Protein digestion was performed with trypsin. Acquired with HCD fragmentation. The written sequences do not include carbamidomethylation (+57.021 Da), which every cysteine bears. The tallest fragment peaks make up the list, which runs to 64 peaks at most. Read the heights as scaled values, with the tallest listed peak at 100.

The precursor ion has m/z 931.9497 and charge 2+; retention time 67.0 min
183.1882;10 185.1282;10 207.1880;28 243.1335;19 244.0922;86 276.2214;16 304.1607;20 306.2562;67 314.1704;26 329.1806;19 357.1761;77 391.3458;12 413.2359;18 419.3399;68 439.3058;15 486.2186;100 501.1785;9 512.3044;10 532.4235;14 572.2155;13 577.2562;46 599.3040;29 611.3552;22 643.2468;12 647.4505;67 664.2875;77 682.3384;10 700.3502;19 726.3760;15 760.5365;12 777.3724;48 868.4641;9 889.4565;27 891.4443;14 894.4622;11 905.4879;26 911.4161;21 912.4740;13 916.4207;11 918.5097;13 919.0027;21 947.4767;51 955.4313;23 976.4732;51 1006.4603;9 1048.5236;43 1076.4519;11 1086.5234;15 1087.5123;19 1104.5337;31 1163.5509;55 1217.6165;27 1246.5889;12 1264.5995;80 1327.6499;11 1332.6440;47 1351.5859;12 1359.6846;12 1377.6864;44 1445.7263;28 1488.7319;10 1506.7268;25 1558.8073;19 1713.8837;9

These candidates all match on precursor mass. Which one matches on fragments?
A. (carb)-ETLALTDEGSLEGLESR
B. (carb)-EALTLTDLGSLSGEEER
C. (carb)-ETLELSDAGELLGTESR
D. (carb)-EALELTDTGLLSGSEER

Option D. In terms of matched b and y ions, the counts are 2 for A, 4 for B, 0 for C and 17 for D.

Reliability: high, 99%
Explained peaks: 486.2186: b4, 244.0922: b2, 1264.5995: y12, 357.1761: b3, 664.2875: y6, 1163.5509: y11, 947.4767: y9, 777.3724: y7, 577.2562: y5, 1377.6864: y13, 1048.5236: y10, 599.3040: b5, 314.1704: int(ALE), 1506.7268: y14, 955.4313: b9-H2O, 304.1607: y2, 243.1335: int(LE), 329.1806: a3, 700.3502: b6, 1086.5234: b10, 1246.5889: y12-H2O, 916.4207: b8, 185.1282: int(AL), 682.3384: b6-H2O